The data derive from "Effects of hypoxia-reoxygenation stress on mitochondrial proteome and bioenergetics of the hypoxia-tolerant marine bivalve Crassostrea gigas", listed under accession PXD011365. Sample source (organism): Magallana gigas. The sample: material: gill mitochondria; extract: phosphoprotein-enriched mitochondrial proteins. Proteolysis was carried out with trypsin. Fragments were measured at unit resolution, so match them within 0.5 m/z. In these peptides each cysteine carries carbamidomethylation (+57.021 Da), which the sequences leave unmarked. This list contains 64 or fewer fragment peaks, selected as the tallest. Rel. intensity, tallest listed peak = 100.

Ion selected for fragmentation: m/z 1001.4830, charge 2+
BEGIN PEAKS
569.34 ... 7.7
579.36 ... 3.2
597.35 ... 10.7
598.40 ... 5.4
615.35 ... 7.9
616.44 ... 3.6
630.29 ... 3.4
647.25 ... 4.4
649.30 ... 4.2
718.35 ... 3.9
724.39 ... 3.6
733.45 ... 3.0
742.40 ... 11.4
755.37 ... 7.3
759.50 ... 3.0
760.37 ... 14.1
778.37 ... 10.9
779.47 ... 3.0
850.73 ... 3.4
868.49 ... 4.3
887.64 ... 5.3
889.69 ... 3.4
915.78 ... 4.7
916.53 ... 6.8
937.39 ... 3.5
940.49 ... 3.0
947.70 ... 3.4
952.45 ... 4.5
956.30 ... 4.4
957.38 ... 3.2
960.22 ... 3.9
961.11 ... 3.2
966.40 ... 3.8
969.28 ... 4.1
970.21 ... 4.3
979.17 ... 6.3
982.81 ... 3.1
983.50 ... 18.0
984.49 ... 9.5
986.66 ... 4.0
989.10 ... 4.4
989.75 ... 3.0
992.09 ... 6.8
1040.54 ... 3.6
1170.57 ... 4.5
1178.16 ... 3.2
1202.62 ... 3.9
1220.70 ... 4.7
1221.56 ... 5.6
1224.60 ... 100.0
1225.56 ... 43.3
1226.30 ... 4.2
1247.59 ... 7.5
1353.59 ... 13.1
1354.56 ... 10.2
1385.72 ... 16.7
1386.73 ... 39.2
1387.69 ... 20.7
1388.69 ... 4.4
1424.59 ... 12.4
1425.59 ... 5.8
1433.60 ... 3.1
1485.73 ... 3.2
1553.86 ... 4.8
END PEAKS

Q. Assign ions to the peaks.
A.
569.34: y4+
755.37: y5+ +W
868.49: y6+ +I
983.50: y7+ +D
1040.54: y8+ +G
1224.60: y10+ +PS
1353.59: y11+ +E
1424.59: y12+ +A
1553.86: y13+ +E
649.30: b6+
778.37: b7+ +E
1247.59: b12+
1433.60: b13+ +W
966.40: y7-NH3+
760.37: b7-H2O+
779.47: b7+ isotope
984.49: y7+ isotope
1225.56: y10+ isotope
1354.56: y11+ isotope
1425.59: y12+ isotope

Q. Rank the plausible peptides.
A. LSTFEAEPSGDIWFQFK
Assignment confidence: near certain

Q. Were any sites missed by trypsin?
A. None.

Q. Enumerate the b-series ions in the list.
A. b6, b7, b12 and b13.

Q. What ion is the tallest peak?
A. m/z 1224.60 represents y10+, namely the last 10 residues (PSGDIWFQFK), charge 1+.

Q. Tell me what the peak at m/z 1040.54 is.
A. m/z 1040.54 represents y8+, namely the last 8 residues (GDIWFQFK), charge 1+.